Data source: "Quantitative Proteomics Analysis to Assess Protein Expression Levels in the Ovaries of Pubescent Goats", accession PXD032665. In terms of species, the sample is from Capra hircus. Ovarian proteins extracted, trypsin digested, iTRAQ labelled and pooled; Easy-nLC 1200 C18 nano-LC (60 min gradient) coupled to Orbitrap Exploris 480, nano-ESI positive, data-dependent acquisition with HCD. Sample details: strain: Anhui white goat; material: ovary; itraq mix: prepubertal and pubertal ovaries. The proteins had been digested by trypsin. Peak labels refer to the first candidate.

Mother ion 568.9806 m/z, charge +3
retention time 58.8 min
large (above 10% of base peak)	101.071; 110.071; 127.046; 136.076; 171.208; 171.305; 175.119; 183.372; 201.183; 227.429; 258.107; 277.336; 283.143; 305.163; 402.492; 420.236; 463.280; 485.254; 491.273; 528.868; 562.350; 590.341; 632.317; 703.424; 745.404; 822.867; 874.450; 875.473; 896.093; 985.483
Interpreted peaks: 175.119 -> y1 +R | 485.254 -> y3 +YF | 632.317 -> y4 +F | 745.404 -> y5 +L | 874.450 -> y6 +E | 420.236 -> b1 +(+304.21)-D | 491.273 -> b2 +A | 590.341 -> b3 +V | 703.424 -> b4 +L | 305.163 -> y2-NH3 | 985.483 -> y7-NH3 | 463.280 -> a2 | 562.350 -> a3 | 258.107 -> internal QE | 101.071 -> imm(Q) | 136.076 -> imm(Y)
Putative IDs:
  (+304.21)-DAVLQELFYFR: confident
Modifications: an iTRAQ 8-plex tag on the N-terminus; Error: +0.6 ppm; Matched intensity: 68%; Bonds covered: 9 of 10; Measured neutral mass: 1703.920 Da